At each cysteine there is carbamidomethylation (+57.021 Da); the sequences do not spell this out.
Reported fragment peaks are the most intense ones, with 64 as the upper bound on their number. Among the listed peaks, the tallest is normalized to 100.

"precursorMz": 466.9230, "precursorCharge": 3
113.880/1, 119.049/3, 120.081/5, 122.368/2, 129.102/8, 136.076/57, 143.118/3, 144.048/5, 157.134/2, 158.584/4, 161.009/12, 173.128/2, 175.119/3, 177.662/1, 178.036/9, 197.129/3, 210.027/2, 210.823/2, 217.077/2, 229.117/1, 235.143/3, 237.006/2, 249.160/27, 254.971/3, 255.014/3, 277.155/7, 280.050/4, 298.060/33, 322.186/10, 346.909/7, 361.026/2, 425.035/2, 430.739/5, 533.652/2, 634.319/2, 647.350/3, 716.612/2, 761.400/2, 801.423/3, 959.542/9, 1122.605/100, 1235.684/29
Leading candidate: YLYVGVRPEFR (prob. 0.98)
Modifications: none | Monoisotopic mass: 1397.7456 Da | Precursor mass error: +1.1 ppm | Intensity explained: 65% | Backbone bonds with an ion: 6 of 10 | Measured neutral mass: 1397.747 Da
Fragment matches: y1 at 175.119 | y2 at 322.186 | y7 2+ at 430.739 | y8 at 959.542 | y9 at 1122.605 | y10 at 1235.684 | b2 at 277.155 | a2 at 249.160 | immonium F at 120.081 | immonium Y at 136.076

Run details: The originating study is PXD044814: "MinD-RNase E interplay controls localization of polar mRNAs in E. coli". The sample was sourced from Escherichia coli. Conditions of this sample: strain: chi1488 (minicell-producing); material: minicells (cell poles); extract: anti-GFP pull-down of MS2-GFP-bound RNA, on-bead tryptic digest. Digest: trypsin. Instrument for these spectra: Q Exactive Plus. Where isotope peaks gave a fragment's charge, it was converted to its singly charged m/z.